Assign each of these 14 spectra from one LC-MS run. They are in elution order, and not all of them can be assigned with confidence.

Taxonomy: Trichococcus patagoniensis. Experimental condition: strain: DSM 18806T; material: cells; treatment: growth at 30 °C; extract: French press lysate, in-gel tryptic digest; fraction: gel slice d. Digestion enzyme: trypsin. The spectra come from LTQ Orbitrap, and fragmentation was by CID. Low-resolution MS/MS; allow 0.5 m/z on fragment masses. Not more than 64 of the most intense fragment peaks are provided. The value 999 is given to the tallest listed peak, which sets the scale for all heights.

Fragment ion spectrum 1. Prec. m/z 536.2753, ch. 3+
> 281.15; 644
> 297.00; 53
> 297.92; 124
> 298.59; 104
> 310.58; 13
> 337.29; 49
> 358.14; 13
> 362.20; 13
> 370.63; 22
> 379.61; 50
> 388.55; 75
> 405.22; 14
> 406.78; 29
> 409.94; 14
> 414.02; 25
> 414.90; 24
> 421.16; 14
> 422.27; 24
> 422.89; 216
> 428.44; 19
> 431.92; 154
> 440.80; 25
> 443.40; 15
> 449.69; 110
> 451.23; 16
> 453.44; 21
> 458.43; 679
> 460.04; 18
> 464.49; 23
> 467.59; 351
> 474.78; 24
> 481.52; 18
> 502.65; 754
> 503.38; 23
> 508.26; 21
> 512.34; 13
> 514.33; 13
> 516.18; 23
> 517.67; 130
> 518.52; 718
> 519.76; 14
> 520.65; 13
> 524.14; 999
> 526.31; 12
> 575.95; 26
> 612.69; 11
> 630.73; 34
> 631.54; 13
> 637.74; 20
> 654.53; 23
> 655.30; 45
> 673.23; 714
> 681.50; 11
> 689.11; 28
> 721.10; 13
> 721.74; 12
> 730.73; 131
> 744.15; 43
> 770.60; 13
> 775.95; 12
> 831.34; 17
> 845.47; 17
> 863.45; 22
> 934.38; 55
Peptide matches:
1) M[Oxidation]AKPASSSSAPTQTVK [near certain, 99%]
PTMs: oxidation on M1 | Mass error: +0.5 ppm | Bonds covered: 5 of 15 | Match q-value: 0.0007 | Stretches of unproven order: M1-S7, T12-K16
Fragment annotation: 388.55 -> b8^2+, 422.89 -> b9-18^2+, 431.92 -> b9^2+, 467.59 -> b10^2+, 516.18 -> b11^2+, 673.23 -> y6, 689.11 -> b7, 730.73 -> b15^2+ or y15^2+, 744.15 -> y7, 934.38 -> b10

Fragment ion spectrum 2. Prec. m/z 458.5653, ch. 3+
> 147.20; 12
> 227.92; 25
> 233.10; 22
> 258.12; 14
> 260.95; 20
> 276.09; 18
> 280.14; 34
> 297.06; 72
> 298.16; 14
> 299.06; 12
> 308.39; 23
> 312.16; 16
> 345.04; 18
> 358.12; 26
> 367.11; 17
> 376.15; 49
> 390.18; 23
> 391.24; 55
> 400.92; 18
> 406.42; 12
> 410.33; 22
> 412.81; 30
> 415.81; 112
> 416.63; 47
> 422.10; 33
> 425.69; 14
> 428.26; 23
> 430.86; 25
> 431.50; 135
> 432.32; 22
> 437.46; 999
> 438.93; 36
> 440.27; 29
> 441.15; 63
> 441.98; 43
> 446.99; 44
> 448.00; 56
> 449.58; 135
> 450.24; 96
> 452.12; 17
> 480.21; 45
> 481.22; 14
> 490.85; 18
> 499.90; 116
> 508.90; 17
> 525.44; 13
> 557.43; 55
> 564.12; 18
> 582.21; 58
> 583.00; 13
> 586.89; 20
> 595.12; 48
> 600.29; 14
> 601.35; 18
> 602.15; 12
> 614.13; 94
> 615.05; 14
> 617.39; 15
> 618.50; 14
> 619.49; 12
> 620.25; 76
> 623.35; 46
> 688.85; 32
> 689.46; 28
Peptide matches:
1) M[Oxidation]LDKM[Oxidation]KDLGYK [near certain, 98%]
PTMs: oxidation on M1 and oxidation on M5 | Mass error: +0.7 ppm | Bonds covered: 4 of 10 | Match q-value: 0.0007 | Stretches of unproven order: M1-L2, K4-K6, L8-K11
Fragment annotation: 233.10 -> a2, 358.12 -> b3-18, 376.15 -> b3, 390.18 -> b6^2+, 480.21 -> y4, 481.22 -> y4 isotope, 499.90 -> y8^2+, 557.43 -> y9^2+, 595.12 -> y5, 614.13 -> y10^2+ or b10^2+

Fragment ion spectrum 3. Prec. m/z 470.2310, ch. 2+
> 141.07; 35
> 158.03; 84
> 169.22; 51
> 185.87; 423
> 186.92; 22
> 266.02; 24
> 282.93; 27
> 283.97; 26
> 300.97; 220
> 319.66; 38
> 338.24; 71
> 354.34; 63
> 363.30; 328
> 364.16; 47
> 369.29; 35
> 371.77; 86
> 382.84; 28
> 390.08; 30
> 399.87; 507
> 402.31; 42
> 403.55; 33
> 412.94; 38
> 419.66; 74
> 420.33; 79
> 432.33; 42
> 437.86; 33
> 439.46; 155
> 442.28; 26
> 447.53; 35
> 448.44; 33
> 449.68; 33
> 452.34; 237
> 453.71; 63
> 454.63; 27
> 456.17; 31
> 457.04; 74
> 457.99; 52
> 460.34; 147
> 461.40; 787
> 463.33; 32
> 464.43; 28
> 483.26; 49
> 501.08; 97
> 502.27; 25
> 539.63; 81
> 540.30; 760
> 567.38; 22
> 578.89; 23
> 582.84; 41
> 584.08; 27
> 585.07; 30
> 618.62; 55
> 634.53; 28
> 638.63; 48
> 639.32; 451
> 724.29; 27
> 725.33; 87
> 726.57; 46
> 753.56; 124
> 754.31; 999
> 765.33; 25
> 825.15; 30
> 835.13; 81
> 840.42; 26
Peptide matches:
1) NADVTTYR [near certain, 99%]
PTMs: none | Mass error: +1.8 ppm | Bonds covered: 6 of 7 | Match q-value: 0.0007 | Stretches of unproven order: N1-A2
Fragment annotation: 158.03 -> a2 or y1-17, 185.87 -> b2, 300.97 -> b3, 338.24 -> y2, 439.46 -> y3, 461.40 -> prec-18^2+, 483.26 -> b5-18, 501.08 -> b5, 502.27 -> b5 isotope, 540.30 -> y4, 639.32 -> y5, 754.31 -> y6, 765.33 -> b7

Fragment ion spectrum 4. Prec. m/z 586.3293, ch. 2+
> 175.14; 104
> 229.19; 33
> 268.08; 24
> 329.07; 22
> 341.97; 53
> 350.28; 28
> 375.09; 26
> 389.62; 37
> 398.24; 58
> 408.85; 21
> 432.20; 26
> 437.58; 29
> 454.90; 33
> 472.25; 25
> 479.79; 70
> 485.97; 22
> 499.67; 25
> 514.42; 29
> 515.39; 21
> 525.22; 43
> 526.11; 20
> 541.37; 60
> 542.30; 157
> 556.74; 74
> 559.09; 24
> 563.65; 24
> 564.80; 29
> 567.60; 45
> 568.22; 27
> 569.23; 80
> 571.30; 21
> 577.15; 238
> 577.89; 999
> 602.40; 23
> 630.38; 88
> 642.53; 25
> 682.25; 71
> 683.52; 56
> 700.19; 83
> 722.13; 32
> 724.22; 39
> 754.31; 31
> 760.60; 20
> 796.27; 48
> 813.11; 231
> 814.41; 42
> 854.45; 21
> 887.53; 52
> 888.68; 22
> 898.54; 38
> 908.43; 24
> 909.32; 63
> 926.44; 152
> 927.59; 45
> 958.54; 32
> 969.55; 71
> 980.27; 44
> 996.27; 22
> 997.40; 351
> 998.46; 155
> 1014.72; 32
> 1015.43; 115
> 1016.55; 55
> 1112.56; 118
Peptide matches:
1) RQQEASLLAR [near certain, 99%]
PTMs: none | Mass error: -2.4 ppm | Bonds covered: 7 of 9 | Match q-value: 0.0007 | Stretches of unproven order: Q3-E4, A5-S6
Fragment annotation: 175.14 -> y1, 268.08 -> b2-17, 472.25 -> y4, 525.22 -> b4-17, 526.11 -> b4-17 isotope, 541.37 -> y5-18, 542.30 -> b4, 577.15 -> prec-18^2+, 630.38 -> y6, 682.25 -> b6-18, 700.19 -> b6, 796.27 -> b7-17, 813.11 -> b7, 887.53 -> y8, 888.68 -> y8 isotope, 908.43 -> b8-18, 909.32 -> b8-17, 926.44 -> b8, 927.59 -> b8 isotope, 997.40 -> b9, 998.46 -> b9 isotope, 1015.43 -> y9, 1016.55 -> y9 isotope

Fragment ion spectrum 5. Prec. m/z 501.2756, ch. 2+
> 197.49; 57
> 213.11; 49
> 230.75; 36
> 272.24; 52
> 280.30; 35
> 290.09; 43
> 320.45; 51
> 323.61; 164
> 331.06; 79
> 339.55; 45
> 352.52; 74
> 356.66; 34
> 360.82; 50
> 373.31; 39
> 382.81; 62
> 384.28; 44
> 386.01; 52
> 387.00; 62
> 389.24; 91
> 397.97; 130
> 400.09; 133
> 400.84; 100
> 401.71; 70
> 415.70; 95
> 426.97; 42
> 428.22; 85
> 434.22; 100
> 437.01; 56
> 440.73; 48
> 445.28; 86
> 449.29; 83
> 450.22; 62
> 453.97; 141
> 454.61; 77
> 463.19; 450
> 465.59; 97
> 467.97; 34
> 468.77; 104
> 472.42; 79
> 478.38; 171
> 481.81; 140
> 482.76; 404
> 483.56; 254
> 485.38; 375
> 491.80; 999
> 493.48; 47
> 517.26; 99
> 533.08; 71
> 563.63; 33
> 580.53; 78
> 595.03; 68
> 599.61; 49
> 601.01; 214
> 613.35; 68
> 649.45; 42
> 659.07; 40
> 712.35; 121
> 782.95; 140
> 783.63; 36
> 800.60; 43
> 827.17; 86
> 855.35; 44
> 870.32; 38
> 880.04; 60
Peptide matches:
1) MSAVQPQIK [near certain, 98%]
PTMs: none | Mass error: -0.9 ppm | Bonds covered: 5 of 8 | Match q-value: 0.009 | Stretches of unproven order: M1-S2, P6-I8
Fragment annotation: 272.24 -> b3-18, 290.09 -> b3, 389.24 -> b4, 485.38 -> y4, 491.80 -> prec-18^2+, 517.26 -> b5, 613.35 -> y5, 712.35 -> y6, 783.63 -> y7, 855.35 -> b8

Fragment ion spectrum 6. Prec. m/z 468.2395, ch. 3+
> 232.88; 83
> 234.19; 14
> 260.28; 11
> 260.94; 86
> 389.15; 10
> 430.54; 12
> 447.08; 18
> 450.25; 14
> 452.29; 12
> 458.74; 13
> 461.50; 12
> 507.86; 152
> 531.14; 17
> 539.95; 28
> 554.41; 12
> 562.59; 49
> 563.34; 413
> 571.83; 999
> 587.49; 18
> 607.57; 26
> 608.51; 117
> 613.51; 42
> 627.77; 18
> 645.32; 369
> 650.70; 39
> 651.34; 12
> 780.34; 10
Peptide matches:
1) LFQSM[Oxidation]VENYKK [very likely, 90%]
PTMs: oxidation on M5 | Mass error: +0.3 ppm | Bonds covered: 3 of 10 | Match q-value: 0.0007 | Stretches of unproven order: S4-K11
Fragment annotation: 260.94 -> y6^3+ or b2, 507.86 -> y8^2+, 571.83 -> y9^2+, 645.32 -> y10^2+

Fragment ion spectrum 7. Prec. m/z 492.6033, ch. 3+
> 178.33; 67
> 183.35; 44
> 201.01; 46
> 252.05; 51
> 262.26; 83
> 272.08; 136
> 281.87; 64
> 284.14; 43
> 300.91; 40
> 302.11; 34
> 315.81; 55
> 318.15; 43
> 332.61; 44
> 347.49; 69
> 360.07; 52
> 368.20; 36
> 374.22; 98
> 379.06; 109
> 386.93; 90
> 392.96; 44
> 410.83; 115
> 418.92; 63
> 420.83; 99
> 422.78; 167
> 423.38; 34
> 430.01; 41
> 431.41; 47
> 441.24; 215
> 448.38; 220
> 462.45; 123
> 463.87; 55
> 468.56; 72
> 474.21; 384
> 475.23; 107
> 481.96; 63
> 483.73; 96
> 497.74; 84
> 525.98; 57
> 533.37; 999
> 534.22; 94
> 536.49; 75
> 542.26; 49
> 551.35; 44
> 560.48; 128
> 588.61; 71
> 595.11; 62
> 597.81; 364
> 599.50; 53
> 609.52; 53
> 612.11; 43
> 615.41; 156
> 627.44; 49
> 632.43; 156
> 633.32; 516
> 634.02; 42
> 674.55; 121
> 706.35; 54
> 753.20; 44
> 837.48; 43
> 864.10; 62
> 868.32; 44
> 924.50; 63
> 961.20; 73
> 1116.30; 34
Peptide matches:
1) [Gln->pyro-Glu]-QVAEALQKQHNVK [near certain, 99%]
PTMs: cyclisation to pyroglutamate on the N-terminus | Mass error: -0.8 ppm | Bonds covered: 5 of 12 | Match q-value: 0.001 | Stretches of unproven order: Q1-V2, Q7-K13
Fragment annotation: 422.78 -> y11^3+, 441.24 -> y7^2+, 497.74 -> y8^2+, 533.37 -> y9^2+, 597.81 -> y10^2+, 633.32 -> y11^2+

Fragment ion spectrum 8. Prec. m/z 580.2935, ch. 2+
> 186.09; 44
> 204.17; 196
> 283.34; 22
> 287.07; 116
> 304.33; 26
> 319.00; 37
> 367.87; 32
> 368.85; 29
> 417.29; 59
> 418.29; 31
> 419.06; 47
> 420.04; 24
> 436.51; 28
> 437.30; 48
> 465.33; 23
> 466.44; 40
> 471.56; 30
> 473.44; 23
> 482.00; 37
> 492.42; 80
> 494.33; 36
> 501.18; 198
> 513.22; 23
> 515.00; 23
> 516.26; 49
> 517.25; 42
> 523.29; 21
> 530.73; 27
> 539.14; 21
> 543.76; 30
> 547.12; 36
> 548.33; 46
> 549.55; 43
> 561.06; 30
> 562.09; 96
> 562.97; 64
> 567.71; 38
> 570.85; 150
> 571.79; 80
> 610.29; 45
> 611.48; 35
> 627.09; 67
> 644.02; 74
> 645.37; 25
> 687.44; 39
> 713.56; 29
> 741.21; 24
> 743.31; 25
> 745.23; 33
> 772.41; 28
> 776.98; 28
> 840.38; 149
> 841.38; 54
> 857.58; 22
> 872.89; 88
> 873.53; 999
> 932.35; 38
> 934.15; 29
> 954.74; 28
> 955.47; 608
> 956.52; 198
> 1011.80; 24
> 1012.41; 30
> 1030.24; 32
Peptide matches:
1) TGQPMEVIER [near certain, 99%]
PTMs: none | Mass error: +1.8 ppm | Bonds covered: 5 of 9 | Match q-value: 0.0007 | Stretches of unproven order: T1-G2, P4-M5, I8-R10
Fragment annotation: 287.07 -> b3, 417.29 -> y3, 501.18 -> y8^2+, 516.26 -> y4, 570.85 -> prec-18^2+, 645.37 -> y5, 743.31 -> b7, 873.53 -> y7

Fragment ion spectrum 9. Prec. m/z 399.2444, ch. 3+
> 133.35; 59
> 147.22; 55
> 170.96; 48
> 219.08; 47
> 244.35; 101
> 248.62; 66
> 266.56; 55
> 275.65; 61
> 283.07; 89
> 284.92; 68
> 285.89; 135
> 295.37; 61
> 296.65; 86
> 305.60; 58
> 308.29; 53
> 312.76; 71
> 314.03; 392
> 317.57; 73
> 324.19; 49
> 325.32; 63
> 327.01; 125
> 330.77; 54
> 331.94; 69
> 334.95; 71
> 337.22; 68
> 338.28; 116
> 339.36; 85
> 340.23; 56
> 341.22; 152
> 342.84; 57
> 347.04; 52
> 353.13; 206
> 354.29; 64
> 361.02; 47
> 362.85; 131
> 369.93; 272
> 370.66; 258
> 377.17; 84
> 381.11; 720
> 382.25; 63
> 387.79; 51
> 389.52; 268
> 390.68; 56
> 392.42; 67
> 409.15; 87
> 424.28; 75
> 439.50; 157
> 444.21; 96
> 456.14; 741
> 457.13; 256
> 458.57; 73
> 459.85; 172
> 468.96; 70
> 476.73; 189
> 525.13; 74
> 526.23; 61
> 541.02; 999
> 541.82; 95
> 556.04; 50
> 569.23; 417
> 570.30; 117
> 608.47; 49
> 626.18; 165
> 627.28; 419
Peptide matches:
1) RAVELGLNVPK [near certain, 99%]
PTMs: none | Mass error: +2.4 ppm | Bonds covered: 6 of 10 | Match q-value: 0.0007 | Stretches of unproven order: R1-V3, N8-V9, P10-K11
Fragment annotation: 285.89 -> y5^2+, 314.03 -> y6^2+ or b6^2+, 327.01 -> b3, 370.66 -> y7^2+ or b7^2+, 456.14 -> b4, 457.13 -> y4, 476.73 -> b9^2+, 569.23 -> b5, 626.18 -> b6, 627.28 -> y6

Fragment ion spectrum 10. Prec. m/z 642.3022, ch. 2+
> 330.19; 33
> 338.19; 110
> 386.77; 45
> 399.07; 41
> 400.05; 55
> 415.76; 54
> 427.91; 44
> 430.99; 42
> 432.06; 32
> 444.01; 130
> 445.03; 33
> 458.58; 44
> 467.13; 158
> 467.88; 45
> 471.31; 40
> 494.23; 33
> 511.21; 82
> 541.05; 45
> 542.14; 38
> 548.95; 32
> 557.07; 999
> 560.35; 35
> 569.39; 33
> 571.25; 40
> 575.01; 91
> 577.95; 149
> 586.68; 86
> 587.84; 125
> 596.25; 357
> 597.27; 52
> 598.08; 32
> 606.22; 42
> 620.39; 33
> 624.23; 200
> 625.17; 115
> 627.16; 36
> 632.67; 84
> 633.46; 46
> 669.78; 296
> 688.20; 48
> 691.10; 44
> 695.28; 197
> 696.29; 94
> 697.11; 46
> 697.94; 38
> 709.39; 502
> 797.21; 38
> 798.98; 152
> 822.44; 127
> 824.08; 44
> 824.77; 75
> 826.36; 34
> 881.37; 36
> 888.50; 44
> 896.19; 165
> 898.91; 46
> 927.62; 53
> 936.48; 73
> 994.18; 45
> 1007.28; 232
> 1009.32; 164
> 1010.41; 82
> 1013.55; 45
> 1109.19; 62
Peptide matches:
1) EM[Oxidation]ANLLEEYR [near certain, 99%]
PTMs: oxidation on M2 | Mass error: +2.7 ppm | Bonds covered: 7 of 9 | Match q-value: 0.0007 | Stretches of unproven order: M2-A3, Y9-R10
Fragment annotation: 330.19 -> b3-18, 338.19 -> y2, 444.01 -> b4-18, 445.03 -> b4-18 isotope, 467.13 -> y3, 577.95 -> y9^2+, 596.25 -> y4, 597.27 -> y4 isotope, 709.39 -> y5, 822.44 -> y6, 936.48 -> y7

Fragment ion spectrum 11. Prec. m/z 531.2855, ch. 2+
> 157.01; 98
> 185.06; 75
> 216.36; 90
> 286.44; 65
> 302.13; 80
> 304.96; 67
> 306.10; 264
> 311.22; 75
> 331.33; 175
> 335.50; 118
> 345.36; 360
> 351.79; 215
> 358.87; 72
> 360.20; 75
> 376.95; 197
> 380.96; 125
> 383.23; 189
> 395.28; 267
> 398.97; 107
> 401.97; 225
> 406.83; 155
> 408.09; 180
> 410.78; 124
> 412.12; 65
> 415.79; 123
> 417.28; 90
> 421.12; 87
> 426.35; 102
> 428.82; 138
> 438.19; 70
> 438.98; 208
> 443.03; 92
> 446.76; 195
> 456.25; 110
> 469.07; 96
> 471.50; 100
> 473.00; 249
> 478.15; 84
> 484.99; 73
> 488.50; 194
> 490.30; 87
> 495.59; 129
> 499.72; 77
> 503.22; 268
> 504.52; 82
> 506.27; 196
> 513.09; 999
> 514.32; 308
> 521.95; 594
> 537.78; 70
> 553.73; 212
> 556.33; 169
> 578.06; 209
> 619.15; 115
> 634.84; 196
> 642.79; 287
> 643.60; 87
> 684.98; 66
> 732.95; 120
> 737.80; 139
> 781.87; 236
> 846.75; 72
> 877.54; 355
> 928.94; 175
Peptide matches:
1) AIEELSLMR [very likely, 95%]
PTMs: none | Mass error: -2.1 ppm | Bonds covered: 4 of 8 | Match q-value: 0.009 | Stretches of unproven order: A1-I2, S6-L7, M8-R9
Fragment annotation: 157.01 -> a2 or y1-18, 185.06 -> b2, 306.10 -> y2, 443.03 -> b4, 506.27 -> y4, 521.95 -> prec-18^2+, 556.33 -> b5, 877.54 -> y7

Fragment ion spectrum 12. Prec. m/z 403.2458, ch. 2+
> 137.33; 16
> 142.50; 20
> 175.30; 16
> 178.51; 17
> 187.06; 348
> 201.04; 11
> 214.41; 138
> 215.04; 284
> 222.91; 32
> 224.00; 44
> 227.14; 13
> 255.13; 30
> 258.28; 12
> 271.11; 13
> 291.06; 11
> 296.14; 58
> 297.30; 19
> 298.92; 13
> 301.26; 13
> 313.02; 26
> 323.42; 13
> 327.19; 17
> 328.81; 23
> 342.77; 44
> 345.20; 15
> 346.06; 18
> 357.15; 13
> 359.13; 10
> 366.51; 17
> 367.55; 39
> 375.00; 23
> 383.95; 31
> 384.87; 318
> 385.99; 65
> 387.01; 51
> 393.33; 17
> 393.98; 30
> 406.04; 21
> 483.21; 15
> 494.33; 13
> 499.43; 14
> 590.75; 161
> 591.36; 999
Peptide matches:
1) TIPFLSK [toss-up, 60%]
Fragment annotation: 187.06 -> a2, 215.04 -> b2, 296.14 -> y5^2+, 591.36 -> y5

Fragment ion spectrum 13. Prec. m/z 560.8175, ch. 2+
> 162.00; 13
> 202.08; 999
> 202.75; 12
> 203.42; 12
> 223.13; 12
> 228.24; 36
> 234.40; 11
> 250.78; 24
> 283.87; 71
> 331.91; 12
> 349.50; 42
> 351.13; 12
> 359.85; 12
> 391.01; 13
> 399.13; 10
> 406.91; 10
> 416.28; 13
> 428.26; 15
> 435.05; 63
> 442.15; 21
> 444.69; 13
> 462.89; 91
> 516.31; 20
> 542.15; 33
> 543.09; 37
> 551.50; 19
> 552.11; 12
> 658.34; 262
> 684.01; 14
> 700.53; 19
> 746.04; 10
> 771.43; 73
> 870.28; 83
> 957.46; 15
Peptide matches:
1) YSVIPVLDSK [near certain, 99%]
PTMs: none | Mass error: +2.6 ppm | Bonds covered: 3 of 9 | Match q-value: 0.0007 | Stretches of unproven order: Y1-S2, P5-K10
Fragment annotation: 250.78 -> b2, 435.05 -> a4, 462.89 -> b4, 542.15 -> b5-18, 658.34 -> y6, 771.43 -> y7, 870.28 -> y8

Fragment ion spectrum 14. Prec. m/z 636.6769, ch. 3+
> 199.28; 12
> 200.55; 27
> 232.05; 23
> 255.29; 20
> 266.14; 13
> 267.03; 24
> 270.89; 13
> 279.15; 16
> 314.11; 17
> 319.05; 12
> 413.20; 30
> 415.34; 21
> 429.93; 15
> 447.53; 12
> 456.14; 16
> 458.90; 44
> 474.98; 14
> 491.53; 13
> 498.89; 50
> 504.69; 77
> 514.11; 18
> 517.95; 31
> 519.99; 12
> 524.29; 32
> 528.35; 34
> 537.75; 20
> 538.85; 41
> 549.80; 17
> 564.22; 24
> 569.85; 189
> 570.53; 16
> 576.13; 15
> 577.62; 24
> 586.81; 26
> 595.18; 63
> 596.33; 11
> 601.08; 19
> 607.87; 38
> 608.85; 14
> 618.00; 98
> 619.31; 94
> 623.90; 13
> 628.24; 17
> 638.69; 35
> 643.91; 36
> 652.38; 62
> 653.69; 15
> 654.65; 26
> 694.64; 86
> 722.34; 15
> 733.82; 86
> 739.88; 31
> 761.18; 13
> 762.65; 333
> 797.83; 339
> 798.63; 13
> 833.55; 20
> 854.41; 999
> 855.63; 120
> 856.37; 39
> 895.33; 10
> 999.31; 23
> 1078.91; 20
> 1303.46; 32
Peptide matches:
1) SILAGYLDDSTQILKDR [near certain, 99%]
PTMs: none | Mass error: +4.6 ppm | Bonds covered: 7 of 16 | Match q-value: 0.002 | Stretches of unproven order: L7-D8, D9-R17
Fragment annotation: 569.85 -> y15^3+, 586.81 -> y10-18^2+, 607.87 -> y16^3+, 652.38 -> y11^2+, 733.82 -> y12^2+, 762.65 -> y13^2+, 797.83 -> y14^2+, 833.55 -> b8, 854.41 -> y15^2+